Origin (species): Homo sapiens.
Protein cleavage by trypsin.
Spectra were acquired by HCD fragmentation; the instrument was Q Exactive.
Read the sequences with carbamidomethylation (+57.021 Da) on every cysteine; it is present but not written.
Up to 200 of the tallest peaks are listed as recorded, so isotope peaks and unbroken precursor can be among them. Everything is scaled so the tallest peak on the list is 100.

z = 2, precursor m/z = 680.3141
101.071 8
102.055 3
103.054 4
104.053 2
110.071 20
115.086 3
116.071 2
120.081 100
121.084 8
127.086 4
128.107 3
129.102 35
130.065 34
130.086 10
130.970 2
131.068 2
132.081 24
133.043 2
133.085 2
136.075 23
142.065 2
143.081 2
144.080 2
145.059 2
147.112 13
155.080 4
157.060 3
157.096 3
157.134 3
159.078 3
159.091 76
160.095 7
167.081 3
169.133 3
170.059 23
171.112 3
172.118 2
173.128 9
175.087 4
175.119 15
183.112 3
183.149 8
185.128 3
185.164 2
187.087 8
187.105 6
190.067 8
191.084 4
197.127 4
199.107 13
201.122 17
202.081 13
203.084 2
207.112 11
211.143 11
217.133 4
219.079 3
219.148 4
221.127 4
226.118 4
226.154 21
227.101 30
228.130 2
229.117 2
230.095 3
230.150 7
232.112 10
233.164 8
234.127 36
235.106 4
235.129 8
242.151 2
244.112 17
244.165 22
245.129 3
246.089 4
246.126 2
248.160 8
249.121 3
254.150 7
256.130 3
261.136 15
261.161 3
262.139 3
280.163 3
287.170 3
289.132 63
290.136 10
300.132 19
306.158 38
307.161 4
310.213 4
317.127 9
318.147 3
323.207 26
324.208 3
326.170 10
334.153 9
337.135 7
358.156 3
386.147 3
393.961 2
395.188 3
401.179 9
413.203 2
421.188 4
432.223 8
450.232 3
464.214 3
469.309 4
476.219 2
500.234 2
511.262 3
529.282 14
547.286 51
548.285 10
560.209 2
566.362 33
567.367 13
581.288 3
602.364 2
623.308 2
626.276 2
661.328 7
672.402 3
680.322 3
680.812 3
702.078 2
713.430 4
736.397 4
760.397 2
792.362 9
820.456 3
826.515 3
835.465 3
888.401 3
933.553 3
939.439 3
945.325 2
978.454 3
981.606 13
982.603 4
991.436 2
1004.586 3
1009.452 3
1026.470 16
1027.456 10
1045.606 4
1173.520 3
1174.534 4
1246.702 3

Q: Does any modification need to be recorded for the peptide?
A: Yes; oxidation on W8.

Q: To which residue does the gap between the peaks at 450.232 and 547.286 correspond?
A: With a residue mass of 97.053, proline (P) matches the gap of 97.054.

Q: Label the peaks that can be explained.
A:
147.112: y1
248.160: y2
450.232: y3
547.286: y4
661.328: y5
792.362: y6
939.439: y7
1026.470: y8
1173.520: y9
334.153: b2
421.188: b3
129.102: y1-H2O
130.086: y1-NH3
230.150: y2-H2O
432.223: y3-H2O
529.282: y4-H2O
1009.452: y8-NH3
306.158: a2
401.179: PW[Oxidation]T internal
104.053: Imm-M
120.081: Imm-F
159.091: Imm-W
121.084: Imm-F 13C
160.095: Imm-W 13C
307.161: a2 13C
548.285: y4 13C

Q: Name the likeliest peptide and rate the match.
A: WFSFMNPW[Oxidation]TK, 0.99